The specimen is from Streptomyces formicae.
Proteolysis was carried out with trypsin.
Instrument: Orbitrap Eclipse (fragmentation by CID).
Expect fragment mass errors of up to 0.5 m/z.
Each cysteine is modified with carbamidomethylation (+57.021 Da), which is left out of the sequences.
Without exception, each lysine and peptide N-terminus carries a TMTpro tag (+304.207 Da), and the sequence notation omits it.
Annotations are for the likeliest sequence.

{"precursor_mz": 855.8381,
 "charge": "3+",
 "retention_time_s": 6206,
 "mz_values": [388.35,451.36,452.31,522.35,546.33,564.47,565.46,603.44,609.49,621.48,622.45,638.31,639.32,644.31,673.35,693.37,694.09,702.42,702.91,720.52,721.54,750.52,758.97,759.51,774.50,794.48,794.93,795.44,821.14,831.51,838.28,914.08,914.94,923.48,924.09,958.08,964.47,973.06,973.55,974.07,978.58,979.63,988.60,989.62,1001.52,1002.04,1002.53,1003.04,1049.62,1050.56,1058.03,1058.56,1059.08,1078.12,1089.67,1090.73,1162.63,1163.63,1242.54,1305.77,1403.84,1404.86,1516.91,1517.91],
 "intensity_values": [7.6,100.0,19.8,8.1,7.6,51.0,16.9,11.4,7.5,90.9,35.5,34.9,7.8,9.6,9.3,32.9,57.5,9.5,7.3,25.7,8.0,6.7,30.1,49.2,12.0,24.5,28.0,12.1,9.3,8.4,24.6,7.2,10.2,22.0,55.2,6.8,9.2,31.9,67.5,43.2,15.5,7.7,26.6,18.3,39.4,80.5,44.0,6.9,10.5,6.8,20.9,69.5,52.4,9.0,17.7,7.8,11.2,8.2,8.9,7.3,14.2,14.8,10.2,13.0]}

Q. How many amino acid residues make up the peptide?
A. Length: 20 residues.

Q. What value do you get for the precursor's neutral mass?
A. The m/z less the proton mass (1.00728), all multiplied by 3, is 2564.492 Da.

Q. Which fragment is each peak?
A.
mz,ion
451.36,y1 +K
564.47,y2 +L
621.48,y3 +G
720.52,y4 +V
978.58,y6 +EE
1049.62,y7 +A
1162.63,y8 +I
774.50,b5
1089.67,b8 +TLT
1403.84,b12
1516.91,b13 +I
758.97,b13^2
794.93,b14^2 +A
973.06,b17^2 +EEV
1002.04,b18^2 +G
1058.56,b19^2 +L
546.33,y2-H2O
603.44,y3-H2O
831.51,y5-H2O
693.37,b12-H2O^2
702.42,b12^2 or y4-H2O
988.60,b7 or y17^2
452.31,y1 isotope
565.46,y2 isotope
622.45,y3 isotope
721.54,y4 isotope
1050.56,y7 isotope
1090.73,b8 isotope
1163.63,y8 isotope
1404.86,b12 isotope

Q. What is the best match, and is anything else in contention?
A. LGDIATLTGGTVIAEEVGLK, very strong

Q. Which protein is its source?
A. Chaperonin GroEL (groEL, A0A291QDT9), residues 289 to 308.

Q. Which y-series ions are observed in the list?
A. y1, y2, y3, y4, y6, y7 and y8.

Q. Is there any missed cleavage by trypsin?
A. There are none.

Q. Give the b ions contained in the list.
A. b5, b8, b12, b13, b14, b17, b18 and b19.